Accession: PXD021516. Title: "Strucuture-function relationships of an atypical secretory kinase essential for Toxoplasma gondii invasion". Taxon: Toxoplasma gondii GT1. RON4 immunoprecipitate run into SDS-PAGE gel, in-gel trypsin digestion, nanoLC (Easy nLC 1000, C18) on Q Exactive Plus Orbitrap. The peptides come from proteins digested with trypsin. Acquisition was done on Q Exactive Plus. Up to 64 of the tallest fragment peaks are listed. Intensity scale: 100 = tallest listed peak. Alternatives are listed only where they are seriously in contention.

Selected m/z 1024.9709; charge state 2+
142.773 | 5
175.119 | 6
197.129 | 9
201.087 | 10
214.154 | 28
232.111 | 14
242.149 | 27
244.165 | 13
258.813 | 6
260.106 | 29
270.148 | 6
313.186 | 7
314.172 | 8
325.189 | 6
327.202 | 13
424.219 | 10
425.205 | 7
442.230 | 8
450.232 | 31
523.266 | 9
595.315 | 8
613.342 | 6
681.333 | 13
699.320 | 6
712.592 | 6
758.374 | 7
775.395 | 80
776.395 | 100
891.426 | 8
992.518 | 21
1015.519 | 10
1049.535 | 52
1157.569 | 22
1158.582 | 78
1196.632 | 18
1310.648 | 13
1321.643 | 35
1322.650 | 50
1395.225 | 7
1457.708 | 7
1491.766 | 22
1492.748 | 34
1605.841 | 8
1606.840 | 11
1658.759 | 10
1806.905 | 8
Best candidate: C[Carbamidomethyl]VMSNFNFGPTLGTGSFGR
Assignment confidence: 0.90
Modified residues: carbamidomethylation on C1; Calculated monoisotopic mass: 2047.9244 Da; Precursor error: +1.4 ppm; Cleavages seen: 8 of 18; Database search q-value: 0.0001; Protein match: AGC kinase (TGGT1_226030, A0A125YVN2); Residues: 29-47; Organism: Toxoplasma gondii; Measured neutral mass: 2047.927 Da; Order not shown by the fragments: C1-V2, M3-N5, N7-F8, P10-L12, G13-T14, G15-G18
Matched peaks: 175.12 is y1, 523.27 is y5, 681.33 is y7, 992.52 is y10, 1049.54 is y11, 1310.65 is y13, 1457.71 is y14, 260.11 is b2, 232.11 is a2